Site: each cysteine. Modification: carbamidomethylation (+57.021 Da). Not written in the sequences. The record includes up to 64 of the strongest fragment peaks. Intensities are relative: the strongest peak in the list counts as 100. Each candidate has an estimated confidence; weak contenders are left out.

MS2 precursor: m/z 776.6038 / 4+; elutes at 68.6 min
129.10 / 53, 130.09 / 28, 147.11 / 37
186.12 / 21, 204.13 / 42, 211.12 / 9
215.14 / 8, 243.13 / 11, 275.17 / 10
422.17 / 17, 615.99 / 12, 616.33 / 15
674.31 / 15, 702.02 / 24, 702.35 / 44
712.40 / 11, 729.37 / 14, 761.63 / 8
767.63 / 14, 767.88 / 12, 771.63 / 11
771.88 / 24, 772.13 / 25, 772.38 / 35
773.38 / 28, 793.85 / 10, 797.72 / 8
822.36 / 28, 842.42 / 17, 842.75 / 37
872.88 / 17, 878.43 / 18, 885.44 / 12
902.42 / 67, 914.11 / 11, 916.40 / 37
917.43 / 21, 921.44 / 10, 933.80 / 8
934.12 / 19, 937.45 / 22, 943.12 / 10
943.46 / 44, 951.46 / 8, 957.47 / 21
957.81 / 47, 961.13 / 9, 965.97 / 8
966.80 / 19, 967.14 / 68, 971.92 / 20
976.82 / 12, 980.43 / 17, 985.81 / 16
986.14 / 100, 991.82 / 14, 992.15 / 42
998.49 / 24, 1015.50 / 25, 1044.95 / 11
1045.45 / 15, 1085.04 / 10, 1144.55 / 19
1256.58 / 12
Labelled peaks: b8 = 902.42, y1-H2O = 129.10, y1 = 147.11, y15(2+) = 916.40, b7 = 773.38, y1-NH3 = 130.09, y13(2+) = 822.36, b9 = 1015.50, y16-NH3(2+) = 971.92, b10 = 1144.55, y14(2+) = 872.88, y3 = 422.17, y16(2+) = 980.43, y17(2+) isotope = 1045.45, b6 = 674.31, y17(2+) = 1044.95, y12(2+) = 793.85
Putative peptide: LRSDDSVELEQSTGTLEDRYCNICDK
Confidence: fairly confident, 90%
Lower-ranked matches: nothing close
Formula: C125H203N37O51S2
Precursor mass error: -0.3 ppm
Matched intensity: 31%
Bond coverage: 11 of 25

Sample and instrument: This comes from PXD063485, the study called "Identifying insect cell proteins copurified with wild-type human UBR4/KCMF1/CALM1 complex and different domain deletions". Derived from Trichoplusia ni. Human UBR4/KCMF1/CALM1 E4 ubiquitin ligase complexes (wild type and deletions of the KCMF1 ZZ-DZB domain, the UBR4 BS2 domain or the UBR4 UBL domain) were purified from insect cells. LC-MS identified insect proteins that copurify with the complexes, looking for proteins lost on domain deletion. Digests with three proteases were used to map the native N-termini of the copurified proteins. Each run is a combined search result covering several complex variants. Recorded for this sample: strain: High Five cells; material: purified recombinant human UBR4/KCMF1/CALM1 complex with copurified insect proteins; extract: HisTrap affinity and size-exclusion purification. Proteolytic enzyme: trypsin. The peptide ions were fragmented by HCD; the mass spectrometer was Orbitrap Exploris 480.